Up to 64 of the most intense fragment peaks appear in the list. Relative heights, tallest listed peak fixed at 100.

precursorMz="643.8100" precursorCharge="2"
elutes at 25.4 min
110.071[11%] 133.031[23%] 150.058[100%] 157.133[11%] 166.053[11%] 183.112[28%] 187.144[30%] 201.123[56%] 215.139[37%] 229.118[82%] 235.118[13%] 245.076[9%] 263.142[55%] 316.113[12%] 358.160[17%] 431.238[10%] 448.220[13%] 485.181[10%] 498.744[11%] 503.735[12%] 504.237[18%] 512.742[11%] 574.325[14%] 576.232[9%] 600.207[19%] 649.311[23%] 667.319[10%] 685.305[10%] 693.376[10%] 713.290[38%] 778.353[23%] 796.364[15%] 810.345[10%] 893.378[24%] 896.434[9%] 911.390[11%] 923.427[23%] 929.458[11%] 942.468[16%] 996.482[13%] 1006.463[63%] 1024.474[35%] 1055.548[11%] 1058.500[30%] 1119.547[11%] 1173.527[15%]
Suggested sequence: LDEAM[+15.9949]HPLTLM
Match confidence: confident
Precursor error: +0.6 ppm
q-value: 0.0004
From protein: Protein-methionine-sulfoxide reductase catalytic subunit MsrP (msrP, Q8XB74)
Protein positions: 210-220
Species: Escherichia coli
Order not fixed by the main ion series: A4-M5
Peaks accounted for:
110.071[11%][Imm-H] 133.031[23%][none] 150.058[100%][y1] 157.133[11%][none] 166.053[11%][none] 183.112[28%][none] 187.144[30%][internal LT-CO] 201.123[56%][a2] 215.139[37%][internal LT] 229.118[82%][b2] 235.118[13%][internal HP] 245.076[9%][internal DE] 263.142[55%][y2] 316.113[12%][internal DEA] 358.160[17%][b3] 431.238[10%][none] 448.220[13%][none] 485.181[10%][internal EAM[+15.9949]H] 498.744[11%][none] 503.735[12%][b9-H2O^2+] 504.237[18%][none] 512.742[11%][b9^2+] 574.325[14%][y5] 576.232[9%][b5] 600.207[19%][none] 649.311[23%][none] 667.319[10%][none] 685.305[10%][none] 693.376[10%][y6-H2O] 713.290[38%][b6] 778.353[23%][none] 796.364[15%][none] 810.345[10%][b7] 893.378[24%][none] 896.434[9%][none] 911.390[11%][none] 923.427[23%][b8] 929.458[11%][y8] 942.468[16%][none] 996.482[13%][a9] 1006.463[63%][b9-H2O] 1024.474[35%][b9] 1055.548[11%][none] 1058.500[30%][y9] 1119.547[11%][b10-H2O] 1173.527[15%][y10]

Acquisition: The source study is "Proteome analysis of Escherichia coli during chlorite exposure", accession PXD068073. Sample species: Escherichia coli. Protein digestion was performed with trypsin. Instrument | Orbitrap Astral.